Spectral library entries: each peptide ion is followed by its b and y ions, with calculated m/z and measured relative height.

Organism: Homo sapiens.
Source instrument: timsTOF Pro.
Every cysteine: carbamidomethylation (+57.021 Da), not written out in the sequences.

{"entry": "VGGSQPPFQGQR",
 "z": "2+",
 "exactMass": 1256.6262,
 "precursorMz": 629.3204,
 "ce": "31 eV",
 "ms2": [[214.119,24,"b3+"],[303.178,34,"y2+"],[360.199,45,"y3+"],[429.209,43,"b5+"],[488.258,26,"y4+"],[526.262,37,"b6+"],[732.379,23,"y6+"],[829.432,100,"y7+"],[898.442,29,"b9+"],[957.490,24,"y8+"],[1044.522,24,"y9+"]]}

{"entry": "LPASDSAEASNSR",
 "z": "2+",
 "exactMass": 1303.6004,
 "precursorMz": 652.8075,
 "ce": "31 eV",
 "ms2": [[484.240,100,"b5+"],[663.306,80,"y6+"],[734.343,55,"y7+"],[821.375,51,"y8+"],[1023.434,94,"y10+"]]}

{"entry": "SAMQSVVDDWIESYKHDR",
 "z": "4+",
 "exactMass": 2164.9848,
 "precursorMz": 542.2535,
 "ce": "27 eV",
 "ms2": [[290.117,53,"b3+"],[290.146,41,"y2+"],[403.201,49,"y6++"],[418.175,26,"b4+"],[427.205,28,"y3+"],[467.723,67,"y7++"],[505.208,53,"b5+"],[524.265,48,"y8++"],[555.300,52,"y4+"],[604.276,44,"b6+"],[617.304,100,"y9++"],[674.818,74,"y10++"],[718.363,65,"y5+"],[732.331,64,"y11++"],[781.865,60,"y12++"],[805.395,51,"y6+"],[818.371,38,"b8+"],[933.398,12,"b9+"],[934.438,40,"y7+"],[996.444,7,"b17++"],[1047.522,17,"y8+"],[1233.601,20,"y9+"]]}

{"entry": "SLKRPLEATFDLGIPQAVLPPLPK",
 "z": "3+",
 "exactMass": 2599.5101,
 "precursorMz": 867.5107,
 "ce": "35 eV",
 "ms2": [[244.166,50,"y2+"],[530.332,87,"y10++"],[551.355,58,"y5+"],[664.439,62,"y6+"],[686.385,92,"b12++"],[714.896,100,"b13++"],[771.438,54,"b14++"],[834.545,62,"y8+"],[962.603,53,"y9+"],[1025.588,88,"b19++"],[1059.656,50,"y10+"],[1229.762,47,"y12+"]]}

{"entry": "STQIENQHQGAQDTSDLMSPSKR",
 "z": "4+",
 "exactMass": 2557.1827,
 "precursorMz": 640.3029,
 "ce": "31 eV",
 "ms2": [[487.299,79,"y4+"],[574.331,68,"y5+"],[673.315,32,"b6+"],[705.371,54,"y6+"],[719.321,100,"b13++"],[879.415,56,"y16++"],[1020.514,72,"y9+"],[1064.987,84,"y19++"],[1121.530,85,"y20++"],[1121.562,37,"y10+"]]}

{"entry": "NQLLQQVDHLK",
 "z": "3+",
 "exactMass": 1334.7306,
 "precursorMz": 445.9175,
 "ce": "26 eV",
 "ms2": [[243.109,34,"b2+"],[256.645,62,"y4++"],[356.193,90,"b3+"],[370.208,82,"y6++"],[397.256,100,"y3+"],[434.238,74,"y7++"],[469.277,73,"b4+"],[490.780,80,"y8++"],[512.283,69,"y4+"],[547.322,44,"y9++"],[597.336,40,"b5+"],[611.351,46,"y5+"],[739.410,43,"y6+"],[867.468,51,"y7+"],[980.552,31,"y8+"]]}

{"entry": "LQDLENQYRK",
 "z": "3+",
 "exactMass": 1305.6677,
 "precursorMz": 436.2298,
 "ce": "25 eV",
 "ms2": [[357.177,44,"b3+"],[419.214,41,"y6++"],[466.277,35,"y3+"],[475.756,44,"y7++"],[533.270,58,"y8++"],[594.336,26,"y4+"],[597.299,60,"y9++"],[599.304,36,"b5+"],[708.379,28,"y5+"],[837.421,100,"y6+"],[950.505,31,"y7+"]]}

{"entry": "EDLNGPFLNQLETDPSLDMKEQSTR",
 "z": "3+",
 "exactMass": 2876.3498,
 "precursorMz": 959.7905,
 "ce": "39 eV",
 "ms2": [[245.077,30,"b2+"],[358.161,62,"b3+"],[472.204,59,"b4+"],[491.257,67,"y4+"],[529.225,51,"b5+"],[554.277,51,"y9++"],[597.793,47,"y10++"],[620.300,44,"y5+"],[646.319,67,"y11++"],[703.833,67,"y12++"],[748.395,33,"y6+"],[754.357,56,"y13++"],[773.346,21,"b7+"],[818.878,33,"y14++"],[875.420,70,"y15++"],[879.435,100,"y7+"],[886.430,30,"b8+"],[939.449,60,"y16++"],[996.471,8,"y17++"],[1000.473,27,"b9+"],[1053.013,63,"y18++"],[1175.073,70,"y20++"],[1203.584,58,"y21++"],[1260.605,92,"y22++"],[1291.631,42,"y11+"]]}

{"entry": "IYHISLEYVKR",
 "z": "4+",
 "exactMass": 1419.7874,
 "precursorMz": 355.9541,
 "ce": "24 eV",
 "ms2": [[402.282,65,"y3+"],[414.214,95,"b3+"],[504.298,81,"y8++"],[565.346,100,"y4+"],[694.388,64,"y5+"],[894.504,52,"y7+"],[1246.683,9,"b10+"]]}

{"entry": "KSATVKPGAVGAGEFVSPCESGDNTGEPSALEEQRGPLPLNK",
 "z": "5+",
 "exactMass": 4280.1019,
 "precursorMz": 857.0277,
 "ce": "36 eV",
 "ms2": [[470.285,100,"b10++"],[471.293,88,"y4+"],[487.287,38,"b5+"],[511.809,77,"y9++"],[627.346,64,"b14++"],[700.880,41,"b15++"],[750.414,85,"b16++"],[793.930,64,"b17++"],[968.510,64,"y18++"],[996.584,40,"b11+"],[1025.532,91,"y19++"],[1111.556,17,"y21++"]]}